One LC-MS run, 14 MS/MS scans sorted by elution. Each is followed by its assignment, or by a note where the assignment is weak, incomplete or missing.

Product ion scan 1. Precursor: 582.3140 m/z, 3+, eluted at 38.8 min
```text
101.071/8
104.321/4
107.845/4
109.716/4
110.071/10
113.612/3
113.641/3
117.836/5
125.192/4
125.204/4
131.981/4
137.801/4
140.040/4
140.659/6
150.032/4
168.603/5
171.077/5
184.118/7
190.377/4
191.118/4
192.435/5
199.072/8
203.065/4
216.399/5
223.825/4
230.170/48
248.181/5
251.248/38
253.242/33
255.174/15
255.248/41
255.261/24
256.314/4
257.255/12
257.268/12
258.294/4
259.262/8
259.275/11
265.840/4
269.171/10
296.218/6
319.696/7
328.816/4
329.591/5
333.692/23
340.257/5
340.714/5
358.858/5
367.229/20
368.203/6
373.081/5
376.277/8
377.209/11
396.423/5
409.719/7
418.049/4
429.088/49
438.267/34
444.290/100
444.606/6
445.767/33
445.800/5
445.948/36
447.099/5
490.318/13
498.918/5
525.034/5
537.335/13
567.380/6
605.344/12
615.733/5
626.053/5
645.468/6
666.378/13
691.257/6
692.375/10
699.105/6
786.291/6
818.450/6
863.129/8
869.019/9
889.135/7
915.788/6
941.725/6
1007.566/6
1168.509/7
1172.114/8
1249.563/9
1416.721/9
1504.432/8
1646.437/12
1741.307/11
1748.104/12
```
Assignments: 376.277: y1; 490.318: y2; 605.344: y3; 692.375: y4; 367.229: b1; 184.118: b1++; 438.267: b2; 537.335: b3; 269.171: b3++; 666.378: b4; 333.692: b4++; 377.209: b5++; 368.203: b5-H2O++; 101.071: imm(Q); 110.071: imm(H); 230.170: tag ion
Proposed peptides:
- [TMT6plex]-HAVESTAQSDNK[TMT6plex] (prob. 99%)
PTMs: a TMT 6/10/11-plex tag on the N-terminus and a TMT 6/10/11-plex tag on K12
Chemical formula: C67[13C]8H123N19[15N]2O26
Calculated mass: 1743.9157 Da
Matched intensity: 24%
Neutral mass: 1743.920 Da

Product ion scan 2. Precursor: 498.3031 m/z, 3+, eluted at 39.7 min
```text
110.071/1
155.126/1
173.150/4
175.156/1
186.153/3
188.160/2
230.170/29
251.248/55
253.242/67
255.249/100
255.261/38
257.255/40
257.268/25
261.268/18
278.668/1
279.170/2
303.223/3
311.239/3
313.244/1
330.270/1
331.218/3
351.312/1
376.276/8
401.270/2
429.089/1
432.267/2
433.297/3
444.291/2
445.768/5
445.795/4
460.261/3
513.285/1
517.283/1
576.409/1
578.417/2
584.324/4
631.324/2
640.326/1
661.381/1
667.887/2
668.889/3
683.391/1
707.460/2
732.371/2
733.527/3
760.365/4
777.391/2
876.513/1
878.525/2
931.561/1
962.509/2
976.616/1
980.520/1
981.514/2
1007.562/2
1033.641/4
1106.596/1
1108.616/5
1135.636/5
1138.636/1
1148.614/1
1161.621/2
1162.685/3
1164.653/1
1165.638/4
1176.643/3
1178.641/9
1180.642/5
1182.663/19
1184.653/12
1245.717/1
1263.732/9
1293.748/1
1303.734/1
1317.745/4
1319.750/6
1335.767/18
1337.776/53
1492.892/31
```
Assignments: 376.276: y1; 733.527: y2; 976.616: y4; 1033.641: y5; 1162.685: y6; 331.218: b1; 460.261: b2; 517.283: b3; 631.324: b4; 760.365: b5; 303.223: a1; 432.267: a2; 732.371: a5; 1492.892: parent; 230.170: tag ion
Proposed peptides:
- [TMT6plex]-TEGNEK[TMT6plex]K[TMT6plex] (prob. 90%)
PTMs: a TMT 6/10/11-plex tag on the N-terminus, a TMT 6/10/11-plex tag on K6 and a TMT 6/10/11-plex tag on K7
Chemical formula: C56[13C]12H116N13[15N]3O20
Calculated mass: 1491.8865 Da
Matched intensity: 15%
Neutral mass: 1491.887 Da

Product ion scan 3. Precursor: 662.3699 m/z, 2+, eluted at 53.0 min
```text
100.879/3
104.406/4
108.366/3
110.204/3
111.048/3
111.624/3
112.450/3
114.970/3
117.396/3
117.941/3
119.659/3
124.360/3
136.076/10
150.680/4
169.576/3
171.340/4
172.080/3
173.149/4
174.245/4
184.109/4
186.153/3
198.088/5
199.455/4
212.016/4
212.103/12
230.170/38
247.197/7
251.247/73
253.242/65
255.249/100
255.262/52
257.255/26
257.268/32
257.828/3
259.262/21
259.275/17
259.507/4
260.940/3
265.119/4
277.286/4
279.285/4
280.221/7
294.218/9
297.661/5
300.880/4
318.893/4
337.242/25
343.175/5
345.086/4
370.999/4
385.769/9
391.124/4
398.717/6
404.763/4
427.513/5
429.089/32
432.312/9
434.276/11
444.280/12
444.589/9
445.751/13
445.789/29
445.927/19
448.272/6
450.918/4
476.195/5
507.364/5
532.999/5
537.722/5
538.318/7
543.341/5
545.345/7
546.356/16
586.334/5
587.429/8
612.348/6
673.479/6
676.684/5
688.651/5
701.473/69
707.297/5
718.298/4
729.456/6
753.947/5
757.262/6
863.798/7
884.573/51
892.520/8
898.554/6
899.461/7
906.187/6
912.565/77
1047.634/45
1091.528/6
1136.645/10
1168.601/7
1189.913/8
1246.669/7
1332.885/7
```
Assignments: 587.429: b1; 701.473: b2; 912.565: b4; 538.318: b5++; 448.272: b4-NH3++; 673.479: a2; 884.573: a4; 136.076: imm(Y); 230.170: tag ion
Proposed peptides:
- [TMT6plex]-K[TMT6plex]NPNYET (prob. 70%)
Neutral mass: 1322.725 Da

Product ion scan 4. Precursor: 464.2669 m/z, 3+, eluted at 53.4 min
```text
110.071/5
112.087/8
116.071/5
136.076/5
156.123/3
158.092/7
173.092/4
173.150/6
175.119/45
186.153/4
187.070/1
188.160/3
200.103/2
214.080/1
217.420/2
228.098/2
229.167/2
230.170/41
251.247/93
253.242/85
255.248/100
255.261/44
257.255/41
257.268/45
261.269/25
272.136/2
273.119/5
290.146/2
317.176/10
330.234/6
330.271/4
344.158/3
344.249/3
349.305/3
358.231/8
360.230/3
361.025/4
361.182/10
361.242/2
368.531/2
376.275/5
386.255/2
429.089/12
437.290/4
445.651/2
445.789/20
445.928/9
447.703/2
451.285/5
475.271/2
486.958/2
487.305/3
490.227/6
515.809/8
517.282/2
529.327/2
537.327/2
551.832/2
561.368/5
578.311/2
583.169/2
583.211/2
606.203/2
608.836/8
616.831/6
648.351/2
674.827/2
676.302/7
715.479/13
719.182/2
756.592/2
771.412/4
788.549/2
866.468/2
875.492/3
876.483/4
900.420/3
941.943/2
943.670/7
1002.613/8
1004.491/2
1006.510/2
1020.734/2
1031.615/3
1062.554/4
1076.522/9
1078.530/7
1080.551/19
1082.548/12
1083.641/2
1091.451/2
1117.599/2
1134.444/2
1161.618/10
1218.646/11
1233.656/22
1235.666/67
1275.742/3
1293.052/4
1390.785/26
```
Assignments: 175.119: y1; 290.146: y2; 361.182: y3; 490.227: y4; 676.302: y5; 517.282: y6++; 358.231: b1; 715.479: b2; 451.285: b3++; 515.809: b4++; 608.836: b6++; 158.092: y1-NH3; 272.136: y2-H2O; 273.119: y2-NH3; 344.158: y3-NH3; 1083.641: b5-H2O; 330.234: a1; 1390.785: parent; 112.087: imm(R-NH3); 230.170: tag ion
Proposed peptides:
- [TMT6plex]-QK[TMT6plex]WEADR (prob. 90%)
PTMs: a TMT 6/10/11-plex tag on the N-terminus and a TMT 6/10/11-plex tag on K2
Chemical formula: C56[13C]8H101N15[15N]2O17
Calculated mass: 1389.7770 Da
Matched intensity: 21%
Neutral mass: 1389.779 Da

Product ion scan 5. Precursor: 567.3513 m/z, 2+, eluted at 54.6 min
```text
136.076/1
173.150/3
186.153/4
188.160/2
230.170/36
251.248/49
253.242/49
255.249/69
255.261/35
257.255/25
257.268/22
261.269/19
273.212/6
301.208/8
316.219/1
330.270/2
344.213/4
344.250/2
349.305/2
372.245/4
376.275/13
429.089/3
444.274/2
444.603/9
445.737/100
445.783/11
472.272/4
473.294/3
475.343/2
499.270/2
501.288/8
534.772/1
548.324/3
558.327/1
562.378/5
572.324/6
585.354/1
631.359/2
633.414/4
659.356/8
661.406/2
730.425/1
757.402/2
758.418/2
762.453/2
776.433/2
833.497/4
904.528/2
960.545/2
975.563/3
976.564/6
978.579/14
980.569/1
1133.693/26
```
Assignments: 376.275: y1; 475.343: y2; 562.378: y3; 633.414: y4; 762.453: y5; 833.497: y6; 301.208: b1; 372.245: b2; 501.288: b3; 572.324: b4; 659.356: b5; 758.418: b6; 273.212: a1; 344.250: a2; 473.294: a3; 631.359: a5; 730.425: a6; 1133.693: parent; 230.170: tag ion
Proposed peptides:
- [TMT6plex]-AAEASVK[TMT6plex] (prob. 90%)
PTMs: a TMT 6/10/11-plex tag on the N-terminus and a TMT 6/10/11-plex tag on K7
Chemical formula: C44[13C]8H90N10[15N]2O15
Calculated mass: 1132.6858 Da
Matched intensity: 24%
Neutral mass: 1132.688 Da

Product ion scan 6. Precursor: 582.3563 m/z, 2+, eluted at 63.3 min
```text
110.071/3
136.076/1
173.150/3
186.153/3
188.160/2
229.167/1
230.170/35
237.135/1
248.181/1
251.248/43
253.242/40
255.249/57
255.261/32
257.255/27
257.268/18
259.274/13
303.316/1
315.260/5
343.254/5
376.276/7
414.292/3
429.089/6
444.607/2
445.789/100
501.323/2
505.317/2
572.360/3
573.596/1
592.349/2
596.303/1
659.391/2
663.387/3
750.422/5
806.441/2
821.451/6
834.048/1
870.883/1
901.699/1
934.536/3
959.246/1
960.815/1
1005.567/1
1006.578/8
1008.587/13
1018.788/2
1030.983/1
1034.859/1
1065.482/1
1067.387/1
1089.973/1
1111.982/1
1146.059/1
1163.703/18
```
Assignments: 376.276: y1; 505.317: y2; 592.349: y3; 663.387: y4; 750.422: y5; 821.451: y6; 343.254: b1; 414.292: b2; 501.323: b3; 572.360: b4; 659.391: b5; 315.260: a1; 1163.703: parent; 230.170: tag ion
Proposed peptides:
- [TMT6plex]-LASASEK[TMT6plex] (prob. 90%)
PTMs: a TMT 6/10/11-plex tag on the N-terminus and a TMT 6/10/11-plex tag on K7
Chemical formula: C45[13C]8H92N10[15N]2O16
Calculated mass: 1162.6963 Da
Matched intensity: 20%
Neutral mass: 1162.698 Da

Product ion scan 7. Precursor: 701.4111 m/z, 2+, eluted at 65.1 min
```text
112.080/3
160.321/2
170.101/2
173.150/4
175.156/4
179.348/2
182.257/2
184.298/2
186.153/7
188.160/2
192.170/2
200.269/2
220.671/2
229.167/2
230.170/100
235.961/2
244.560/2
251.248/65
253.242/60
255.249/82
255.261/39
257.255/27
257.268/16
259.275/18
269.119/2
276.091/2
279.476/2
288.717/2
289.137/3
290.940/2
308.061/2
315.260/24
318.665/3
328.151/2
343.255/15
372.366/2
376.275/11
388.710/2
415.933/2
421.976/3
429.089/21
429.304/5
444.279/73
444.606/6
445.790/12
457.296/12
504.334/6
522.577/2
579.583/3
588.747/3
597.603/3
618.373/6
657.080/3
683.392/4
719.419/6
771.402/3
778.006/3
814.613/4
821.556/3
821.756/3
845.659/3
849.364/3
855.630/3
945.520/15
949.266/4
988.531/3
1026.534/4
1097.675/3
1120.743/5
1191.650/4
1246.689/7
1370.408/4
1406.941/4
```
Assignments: 376.275: y1; 504.334: y2; 618.373: y3; 719.419: y4; 945.520: y6; 343.255: b1; 457.296: b2; 683.392: b4; 1026.534: b7; 315.260: a1; 429.304: a2; 230.170: tag ion
Proposed peptides:
- [TMT6plex]-INPETNQK[TMT6plex] (prob. 90%)
PTMs: a TMT 6/10/11-plex tag on the N-terminus and a TMT 6/10/11-plex tag on K8
Chemical formula: C55[13C]8H106N14[15N]2O19
Calculated mass: 1400.8029 Da
Matched intensity: 27%
Neutral mass: 1400.808 Da

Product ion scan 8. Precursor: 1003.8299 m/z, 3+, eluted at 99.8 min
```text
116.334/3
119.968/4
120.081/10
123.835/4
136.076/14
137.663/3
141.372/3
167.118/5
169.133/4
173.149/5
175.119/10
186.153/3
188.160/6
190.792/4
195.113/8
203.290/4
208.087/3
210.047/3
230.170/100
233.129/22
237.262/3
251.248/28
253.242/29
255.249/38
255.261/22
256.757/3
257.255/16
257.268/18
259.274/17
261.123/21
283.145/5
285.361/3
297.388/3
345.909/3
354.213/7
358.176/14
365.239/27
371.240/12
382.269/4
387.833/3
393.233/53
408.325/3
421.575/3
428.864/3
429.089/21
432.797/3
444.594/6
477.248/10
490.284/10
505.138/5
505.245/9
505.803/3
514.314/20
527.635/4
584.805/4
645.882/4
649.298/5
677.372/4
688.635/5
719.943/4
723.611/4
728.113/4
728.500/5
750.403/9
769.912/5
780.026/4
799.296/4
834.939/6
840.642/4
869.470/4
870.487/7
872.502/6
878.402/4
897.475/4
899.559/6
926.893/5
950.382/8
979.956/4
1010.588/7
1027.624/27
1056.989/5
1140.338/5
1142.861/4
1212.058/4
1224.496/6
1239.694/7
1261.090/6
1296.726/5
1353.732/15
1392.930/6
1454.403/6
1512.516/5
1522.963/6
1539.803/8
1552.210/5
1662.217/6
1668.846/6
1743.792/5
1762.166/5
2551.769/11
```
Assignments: 175.119: y1; 371.240: y3; 728.500: y4; 899.559: y6; 1027.624: y7; 514.314: y7++; 1239.694: y9; 1296.726: y10; 1353.732: y11; 677.372: y11++; 769.912: y13++; 1056.989: y19++; 1212.058: y21++; 393.233: b1; 490.284: b2; 750.403: b4; 897.475: b5; 354.213: y3-NH3; 1010.588: y7-NH3; 505.803: y7-NH3++; 365.239: a1; 869.470: a5; 358.176: int. PPY; 505.245: int. PPYF; 649.298: int. PPYFSG; 120.081: imm(F); 136.076: imm(Y); 230.170: tag ion
Proposed peptides:
- [TMT6plex]-YPPYFSGEGDEGQGGPDQGNK[TMT6plex]PVR (prob. 99%)
PTMs: a TMT 6/10/11-plex tag on the N-terminus and a TMT 6/10/11-plex tag on K21
Chemical formula: C127[13C]8H199N33[15N]2O43
Calculated mass: 3008.4670 Da
Matched intensity: 43%
Neutral mass: 3008.468 Da

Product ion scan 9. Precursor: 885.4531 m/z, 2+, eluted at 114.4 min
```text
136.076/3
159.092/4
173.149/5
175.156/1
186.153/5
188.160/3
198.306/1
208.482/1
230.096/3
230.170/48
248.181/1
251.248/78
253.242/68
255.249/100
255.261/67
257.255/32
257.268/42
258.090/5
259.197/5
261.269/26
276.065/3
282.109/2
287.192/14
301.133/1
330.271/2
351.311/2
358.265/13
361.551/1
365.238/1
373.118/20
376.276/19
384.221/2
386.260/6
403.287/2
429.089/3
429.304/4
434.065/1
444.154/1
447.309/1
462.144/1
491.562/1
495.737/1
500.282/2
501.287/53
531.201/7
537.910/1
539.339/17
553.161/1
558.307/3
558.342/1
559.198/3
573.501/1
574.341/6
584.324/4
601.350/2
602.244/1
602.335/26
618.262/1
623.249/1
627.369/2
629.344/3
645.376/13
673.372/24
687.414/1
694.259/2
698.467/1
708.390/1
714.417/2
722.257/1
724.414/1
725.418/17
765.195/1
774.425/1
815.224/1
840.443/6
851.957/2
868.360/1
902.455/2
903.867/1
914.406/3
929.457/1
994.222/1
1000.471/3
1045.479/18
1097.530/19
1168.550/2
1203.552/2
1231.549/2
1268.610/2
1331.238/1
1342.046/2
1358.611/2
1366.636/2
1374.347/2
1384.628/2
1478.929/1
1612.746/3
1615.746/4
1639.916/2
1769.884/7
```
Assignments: 376.276: y1; 539.339: y2; 725.418: y3; 840.443: y4; 1000.471: y5; 1097.530: y6; 1384.628: y9; 287.192: b1; 386.260: b2; 501.287: b3; 602.335: b4; 673.372: b5; 1045.479: b8; 1231.549: b9; 708.390: y3-NH3; 1366.636: y9-H2O; 584.324: b4-H2O; 259.197: a1; 358.265: a2; 574.341: a4; 645.376: a5; 1769.884: parent; 373.118: int. PC[Carbamidomethyl]D; 444.154: int. APC[Carbamidomethyl]D; 462.144: int. C[Carbamidomethyl]DW; 559.198: int. PC[Carbamidomethyl]DW; 722.257: int. PC[Carbamidomethyl]DWY; 136.076: imm(Y); 159.092: imm(W); 230.170: tag ion
Proposed peptides:
- [TMT6plex]-GVDTAPC[Carbamidomethyl]DWYK[TMT6plex] (prob. 99%)
PTMs: a TMT 6/10/11-plex tag on the N-terminus, carbamidomethylation on C7 and a TMT 6/10/11-plex tag on K11
Chemical formula: C74[13C]8H122N16[15N]2O23S
Calculated mass: 1768.8860 Da
Matched intensity: 40%
Neutral mass: 1768.892 Da

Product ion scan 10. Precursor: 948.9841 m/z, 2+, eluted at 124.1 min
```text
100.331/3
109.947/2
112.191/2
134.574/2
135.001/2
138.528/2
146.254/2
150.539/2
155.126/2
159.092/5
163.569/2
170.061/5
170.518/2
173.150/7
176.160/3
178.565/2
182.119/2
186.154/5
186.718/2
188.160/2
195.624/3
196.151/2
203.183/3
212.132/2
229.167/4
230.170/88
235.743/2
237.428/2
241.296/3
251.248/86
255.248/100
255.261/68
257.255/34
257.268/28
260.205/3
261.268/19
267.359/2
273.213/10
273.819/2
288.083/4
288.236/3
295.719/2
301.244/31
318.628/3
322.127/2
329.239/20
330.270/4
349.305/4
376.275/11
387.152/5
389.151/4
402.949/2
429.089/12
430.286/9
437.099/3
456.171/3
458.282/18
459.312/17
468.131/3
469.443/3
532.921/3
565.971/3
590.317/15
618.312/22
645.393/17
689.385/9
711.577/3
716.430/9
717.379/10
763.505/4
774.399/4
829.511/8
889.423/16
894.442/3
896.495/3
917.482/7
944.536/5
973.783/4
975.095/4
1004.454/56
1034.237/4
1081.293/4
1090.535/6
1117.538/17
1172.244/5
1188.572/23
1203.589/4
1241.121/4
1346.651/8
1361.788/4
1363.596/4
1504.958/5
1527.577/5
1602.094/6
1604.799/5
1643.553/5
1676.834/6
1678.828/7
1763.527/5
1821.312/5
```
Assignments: 376.275: y1; 329.239: b1; 458.282: b2; 618.312: b3; 717.379: b4; 774.399: b5; 889.423: b6; 1004.454: b7; 1117.538: b8; 1188.572: b9; 459.312: y2-CH4SO; 645.393: y3-CH4SO; 716.430: y4-CH4SO; 829.511: y5-CH4SO; 944.536: y6-CH4SO; 301.244: a1; 430.286: a2; 590.317: a3; 689.385: a4; 288.083: int. GDD; 387.152: int. VGDD; 389.151: int. EC[Carbamidomethyl]V; 159.092: imm(W); 230.170: tag ion
Proposed peptides:
- [TMT6plex]-VEC[Carbamidomethyl]VGDDIAWM[Oxidation]K[TMT6plex] (prob. 99%)
PTMs: a TMT 6/10/11-plex tag on the N-terminus, carbamidomethylation on C3, oxidation on M11 and a TMT 6/10/11-plex tag on K12
Chemical formula: C77[13C]8H135N17[15N]2O25S2
Calculated mass: 1895.9527 Da
Matched intensity: 42%
Neutral mass: 1895.954 Da

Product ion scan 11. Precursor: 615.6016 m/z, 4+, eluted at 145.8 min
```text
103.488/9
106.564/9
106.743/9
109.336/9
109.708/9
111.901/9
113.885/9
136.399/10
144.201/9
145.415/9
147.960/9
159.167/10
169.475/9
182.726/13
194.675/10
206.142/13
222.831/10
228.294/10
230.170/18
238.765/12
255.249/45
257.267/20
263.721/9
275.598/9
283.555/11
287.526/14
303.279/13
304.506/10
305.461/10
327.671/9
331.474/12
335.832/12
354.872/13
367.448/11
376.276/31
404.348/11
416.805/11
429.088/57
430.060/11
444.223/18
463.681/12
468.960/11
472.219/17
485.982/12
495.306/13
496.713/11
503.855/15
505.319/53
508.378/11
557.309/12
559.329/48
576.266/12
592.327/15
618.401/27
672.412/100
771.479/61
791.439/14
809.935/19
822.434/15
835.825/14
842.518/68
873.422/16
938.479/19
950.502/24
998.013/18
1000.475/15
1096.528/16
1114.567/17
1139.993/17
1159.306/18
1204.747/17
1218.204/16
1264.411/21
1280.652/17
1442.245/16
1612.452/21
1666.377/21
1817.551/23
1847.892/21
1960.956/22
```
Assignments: 376.276: y1; 505.319: y2; 618.401: y3; 559.329: b3; 672.412: b4; 771.479: b5; 842.518: b6; 472.219: int. PPGGY; 230.170: tag ion
Proposed peptides:
- [TMT6plex]-VETIVAPPGGYLTNAEIEK[TMT6plex] (prob. 90%)
PTMs: a TMT 6/10/11-plex tag on the N-terminus and a TMT 6/10/11-plex tag on K19
Chemical formula: C106[13C]8H185N23[15N]2O34
Calculated mass: 2458.3725 Da
Matched intensity: 29%
Neutral mass: 2458.377 Da

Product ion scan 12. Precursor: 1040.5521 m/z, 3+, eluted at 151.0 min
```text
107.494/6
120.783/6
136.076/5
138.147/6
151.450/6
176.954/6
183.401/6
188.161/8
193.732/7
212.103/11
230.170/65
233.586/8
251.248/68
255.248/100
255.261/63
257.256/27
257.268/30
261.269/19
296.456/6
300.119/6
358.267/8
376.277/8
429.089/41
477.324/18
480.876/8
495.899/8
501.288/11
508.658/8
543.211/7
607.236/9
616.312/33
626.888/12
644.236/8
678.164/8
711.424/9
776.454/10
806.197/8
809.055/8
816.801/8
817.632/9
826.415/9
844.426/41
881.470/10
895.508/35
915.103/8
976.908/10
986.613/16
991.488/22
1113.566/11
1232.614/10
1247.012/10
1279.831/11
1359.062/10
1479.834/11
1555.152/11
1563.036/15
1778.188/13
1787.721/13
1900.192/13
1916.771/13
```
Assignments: 376.277: y1; 477.324: y2; 711.424: y4; 895.508: y6; 626.888: y7++; 776.454: y10++; 501.288: b3; 616.312: b4; 844.426: b6; 991.488: b7; 826.415: b6-H2O; 358.267: a2; 136.076: imm(Y); 230.170: tag ion
Proposed peptides:
- [TMT6plex]-GVDDLDFYIGDEAIDK[TMT6plex]PSYATK[TMT6plex] (prob. 90%)
PTMs: a TMT 6/10/11-plex tag on the N-terminus, a TMT 6/10/11-plex tag on K16 and a TMT 6/10/11-plex tag on K22
Chemical formula: C133[13C]12H222N27[15N]3O45
Calculated mass: 3118.6319 Da
Matched intensity: 29%
Neutral mass: 3118.634 Da

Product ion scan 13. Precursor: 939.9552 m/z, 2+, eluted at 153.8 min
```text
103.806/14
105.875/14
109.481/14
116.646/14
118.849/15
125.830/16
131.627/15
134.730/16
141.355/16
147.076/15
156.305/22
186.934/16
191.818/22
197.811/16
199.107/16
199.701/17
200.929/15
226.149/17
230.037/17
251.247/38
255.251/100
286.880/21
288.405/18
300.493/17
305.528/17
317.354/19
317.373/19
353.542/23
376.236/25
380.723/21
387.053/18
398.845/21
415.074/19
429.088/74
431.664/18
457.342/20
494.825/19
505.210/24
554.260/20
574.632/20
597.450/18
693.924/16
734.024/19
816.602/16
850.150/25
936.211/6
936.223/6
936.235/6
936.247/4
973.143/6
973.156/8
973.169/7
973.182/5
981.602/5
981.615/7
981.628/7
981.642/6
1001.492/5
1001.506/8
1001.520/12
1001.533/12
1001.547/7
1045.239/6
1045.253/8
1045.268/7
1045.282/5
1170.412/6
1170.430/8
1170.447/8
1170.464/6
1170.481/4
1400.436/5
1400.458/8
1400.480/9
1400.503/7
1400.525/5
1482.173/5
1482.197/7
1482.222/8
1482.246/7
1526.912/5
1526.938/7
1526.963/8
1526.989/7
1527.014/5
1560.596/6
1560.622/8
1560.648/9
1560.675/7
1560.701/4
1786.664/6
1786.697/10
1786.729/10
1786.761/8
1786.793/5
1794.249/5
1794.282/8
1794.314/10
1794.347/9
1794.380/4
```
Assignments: 147.076: y1; 505.210: y4; 1001.533: b7
Proposed peptides:
- [TMT6plex]-VQC[Carbamidomethyl]IDGVMELPTC[Carbamidomethyl]Q (prob. 60%)
Neutral mass: 1877.896 Da

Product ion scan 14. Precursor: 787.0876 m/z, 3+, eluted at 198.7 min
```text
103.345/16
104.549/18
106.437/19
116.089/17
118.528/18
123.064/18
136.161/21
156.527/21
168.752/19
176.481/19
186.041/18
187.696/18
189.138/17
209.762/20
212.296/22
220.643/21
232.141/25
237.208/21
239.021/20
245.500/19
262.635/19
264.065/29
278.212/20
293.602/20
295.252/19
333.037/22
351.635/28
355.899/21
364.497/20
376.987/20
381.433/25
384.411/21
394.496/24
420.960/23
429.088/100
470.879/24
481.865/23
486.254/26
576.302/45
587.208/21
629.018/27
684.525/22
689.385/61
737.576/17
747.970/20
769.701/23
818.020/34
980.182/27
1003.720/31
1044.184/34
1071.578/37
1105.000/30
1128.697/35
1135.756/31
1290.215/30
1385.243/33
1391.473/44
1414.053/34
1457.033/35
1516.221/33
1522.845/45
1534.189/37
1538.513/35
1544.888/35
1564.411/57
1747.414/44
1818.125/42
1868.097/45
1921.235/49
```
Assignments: 232.141: y2; 1071.578: y10; 576.302: b3; 689.385: b4
Proposed peptides:
- [TMT6plex]-VC[Carbamidomethyl]SLIQSGVDEGAQLLLDGR (prob. 60%)
Neutral mass: 2358.241 Da

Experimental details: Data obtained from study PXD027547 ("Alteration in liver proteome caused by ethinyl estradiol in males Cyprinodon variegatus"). In terms of species, the sample is from Cyprinodon variegatus. Recorded for this sample: run type: fraction series; material: liver; sex: male; TMT mix: 5 ethinyl estradiol 100 ng/L pools and 5 solvent control (DMSO) pools; time: 7 days exposure. The digestion used trypsin. Spectra from LTQ Orbitrap Elite.